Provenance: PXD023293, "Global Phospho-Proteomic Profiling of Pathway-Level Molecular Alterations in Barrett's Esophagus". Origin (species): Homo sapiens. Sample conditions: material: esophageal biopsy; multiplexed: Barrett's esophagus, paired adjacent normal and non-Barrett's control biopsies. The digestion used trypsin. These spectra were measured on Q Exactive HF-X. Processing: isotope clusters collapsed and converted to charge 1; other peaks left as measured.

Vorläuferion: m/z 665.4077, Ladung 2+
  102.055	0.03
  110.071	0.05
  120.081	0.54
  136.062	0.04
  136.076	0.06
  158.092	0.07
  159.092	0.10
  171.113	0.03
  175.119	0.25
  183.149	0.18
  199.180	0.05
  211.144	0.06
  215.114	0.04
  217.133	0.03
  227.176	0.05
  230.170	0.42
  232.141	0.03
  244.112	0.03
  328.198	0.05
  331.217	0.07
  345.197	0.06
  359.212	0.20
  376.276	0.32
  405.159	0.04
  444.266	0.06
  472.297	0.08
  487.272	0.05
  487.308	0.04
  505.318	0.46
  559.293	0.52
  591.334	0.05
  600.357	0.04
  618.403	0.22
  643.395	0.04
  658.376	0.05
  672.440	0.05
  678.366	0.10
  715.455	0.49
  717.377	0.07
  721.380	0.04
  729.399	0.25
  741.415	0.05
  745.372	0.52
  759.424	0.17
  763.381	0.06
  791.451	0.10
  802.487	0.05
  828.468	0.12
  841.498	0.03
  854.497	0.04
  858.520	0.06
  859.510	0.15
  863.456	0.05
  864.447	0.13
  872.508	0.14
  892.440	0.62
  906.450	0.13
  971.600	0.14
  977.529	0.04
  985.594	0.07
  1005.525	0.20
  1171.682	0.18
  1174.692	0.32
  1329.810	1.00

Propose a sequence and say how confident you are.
{"(tmt)-ELWTILLGR": "99%"}

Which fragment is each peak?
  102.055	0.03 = imm. E
  110.071	0.05 = ?
  120.081	0.54 = ?
  136.062	0.04 = ?
  136.076	0.06 = ?
  158.092	0.07 = y1-NH3
  159.092	0.10 = imm. W
  171.113	0.03 = ?
  175.119	0.25 = y1
  183.149	0.18 = ?
  199.180	0.05 = ?
  211.144	0.06 = ?
  215.114	0.04 = y2-NH3
  217.133	0.03 = ?
  227.176	0.05 = ?
  230.170	0.42 = whole tag
  232.141	0.03 = y2
  244.112	0.03 = ?
  328.198	0.05 = y3-NH3
  331.217	0.07 = a1
  345.197	0.06 = ?
  359.212	0.20 = b1
  376.276	0.32 = ?
  405.159	0.04 = ?
  444.266	0.06 = ?
  472.297	0.08 = b2
  487.272	0.05 = ?
  487.308	0.04 = ?
  505.318	0.46 = ?
  559.293	0.52 = ?
  591.334	0.05 = ?
  600.357	0.04 = ?
  618.403	0.22 = ?
  643.395	0.04 = ?
  658.376	0.05 = b3
  672.440	0.05 = y6
  678.366	0.10 = ?
  715.455	0.49 = ?
  717.377	0.07 = ?
  721.380	0.04 = ?
  729.399	0.25 = ?
  741.415	0.05 = b4-H2O
  745.372	0.52 = ?
  759.424	0.17 = b4
  763.381	0.06 = ?
  791.451	0.10 = ?
  802.487	0.05 = ?
  828.468	0.12 = ?
  841.498	0.03 = y7-NH3
  854.497	0.04 = b5-H2O
  858.520	0.06 = y7
  859.510	0.15 = ?
  863.456	0.05 = ?
  864.447	0.13 = ?
  872.508	0.14 = b5
  892.440	0.62 = ?
  906.450	0.13 = ?
  971.600	0.14 = y8
  977.529	0.04 = ?
  985.594	0.07 = b6
  1005.525	0.20 = ?
  1171.682	0.18 = ?
  1174.692	0.32 = ?
  1329.810	1.00 = precursor

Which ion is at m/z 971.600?
m/z 971.600 is assigned as y8, that is, the last 8 residues (LWTILLGR), charge 1+.

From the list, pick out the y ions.
y1, y2, y6, y7 and y8.

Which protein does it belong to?
Nucleoporin NUP188 (NUP188, Q5SRE5), residues 15 to 23.

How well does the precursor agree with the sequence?
Taking 665.4082 as the calculated m/z, the error equals -0.8 ppm.